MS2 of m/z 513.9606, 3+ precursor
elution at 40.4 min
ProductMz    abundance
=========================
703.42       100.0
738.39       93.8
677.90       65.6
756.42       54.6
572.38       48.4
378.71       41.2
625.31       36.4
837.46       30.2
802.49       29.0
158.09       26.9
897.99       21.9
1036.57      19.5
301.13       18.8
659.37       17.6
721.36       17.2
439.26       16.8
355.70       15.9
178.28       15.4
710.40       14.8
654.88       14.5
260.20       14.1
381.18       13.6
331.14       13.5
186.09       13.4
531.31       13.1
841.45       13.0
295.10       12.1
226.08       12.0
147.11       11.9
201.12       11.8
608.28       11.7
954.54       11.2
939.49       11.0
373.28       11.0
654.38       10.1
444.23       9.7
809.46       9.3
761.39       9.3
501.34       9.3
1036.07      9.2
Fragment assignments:
- y1+ +K, 147.11
- y2+ +L, 260.20
- y3+ +I, 373.28
- y4+ +Q, 501.34
- y5+ +A, 572.38
- y6+ +M, 703.42
- y7+ +V, 802.49
- y12++, 677.90
- b2+ +NA, 186.09
- b6+, 625.31
- b7+ +L, 738.39
- b8+ +V, 837.46
- b6-NH3+, 608.28
- b7-NH3+, 721.36
- a2+, 158.09
- a7+, 710.40
- a8+, 809.46
- internal MAQ, 331.14
- internal MAQI, 444.23
First choice: NAPRDALVMAQILK (confidence 99%)
PTMs: none; Formula: C67H118N20O19S; Calculated mass: 1538.8603 Da; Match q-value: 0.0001; Neutral mass: 1538.860 Da

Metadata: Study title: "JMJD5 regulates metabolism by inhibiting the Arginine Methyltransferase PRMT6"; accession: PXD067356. The study covers Homo sapiens and Mus musculus. Recorded for this sample: genotype: JMJD5 wild type. Cleavage enzyme: trypsin. These are HCD spectra acquired on Orbitrap Fusion Lumos.